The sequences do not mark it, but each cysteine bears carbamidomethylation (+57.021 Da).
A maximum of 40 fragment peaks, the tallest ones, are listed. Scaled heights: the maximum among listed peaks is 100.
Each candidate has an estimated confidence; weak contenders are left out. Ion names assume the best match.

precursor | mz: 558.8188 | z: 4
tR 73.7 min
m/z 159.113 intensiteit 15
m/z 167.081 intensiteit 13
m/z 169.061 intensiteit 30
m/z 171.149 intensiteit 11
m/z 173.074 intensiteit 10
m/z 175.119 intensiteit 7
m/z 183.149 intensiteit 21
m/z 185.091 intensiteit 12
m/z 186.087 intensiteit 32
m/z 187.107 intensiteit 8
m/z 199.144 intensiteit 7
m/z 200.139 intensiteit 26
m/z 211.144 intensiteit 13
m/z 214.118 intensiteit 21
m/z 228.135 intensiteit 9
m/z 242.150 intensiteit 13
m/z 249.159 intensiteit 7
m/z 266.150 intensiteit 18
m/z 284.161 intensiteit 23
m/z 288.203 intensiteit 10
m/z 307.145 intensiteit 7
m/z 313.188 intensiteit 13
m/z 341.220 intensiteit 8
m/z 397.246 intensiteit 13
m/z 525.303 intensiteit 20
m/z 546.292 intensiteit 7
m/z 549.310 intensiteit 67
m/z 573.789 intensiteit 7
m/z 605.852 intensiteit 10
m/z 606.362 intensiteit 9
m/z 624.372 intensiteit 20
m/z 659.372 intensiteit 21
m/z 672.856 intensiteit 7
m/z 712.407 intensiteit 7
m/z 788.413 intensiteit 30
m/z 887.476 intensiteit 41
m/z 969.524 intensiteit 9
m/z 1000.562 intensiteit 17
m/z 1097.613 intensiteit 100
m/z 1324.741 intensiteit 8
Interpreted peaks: {"internal SV-CO": 159.113, "internal PS-H2O": 167.081, "b2-NH3": 169.061, "internal VV-CO": 171.149, "internal LP-CO": 183.149, "internal PS": 185.091, "b2": 186.087, "internal SV": 187.107, "internal VV": 199.144, "internal QV-CO": 200.139, "internal LP": 211.144, "internal VN": 214.118, "internal QV": 228.135, "internal LQ": 242.150, "internal PSV-H2O": 266.150, "internal PSV": 284.161, "y2": 307.145, "internal VVN": 313.188, "internal VLQ": 341.220, "internal PSVL": 397.246, "internal PSVLQ": 525.303, "y9^2": 549.310, "y10^2": 605.852, "internal PSVLQV": 624.372, "y5": 659.372, "y12^2": 712.407, "y6": 788.413, "y7": 887.476, "y8": 1000.562, "y9": 1097.613, "y11": 1324.741}
Sequence: GQPSVLQVVNLPIVERPVCK
Assignment confidence: 99%
Formula: C99H170N28O28S | Monoisotopic mass: 2231.2460 Da | Mass error: +0.0 ppm | Backbone bonds with an ion: 10 of 19 | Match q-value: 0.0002 | Observed mass: 2231.246 Da

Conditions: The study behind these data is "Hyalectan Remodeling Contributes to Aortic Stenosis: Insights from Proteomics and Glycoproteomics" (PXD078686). Source species: Homo sapiens. Conditions of this sample: material: aortic valve leaflet; extract: 4 M guanidine hydrochloride extract (core matrisome), deglycosylated. enzyme=trypsin. Instrument = Q Exactive HF; fragmentation = HCD.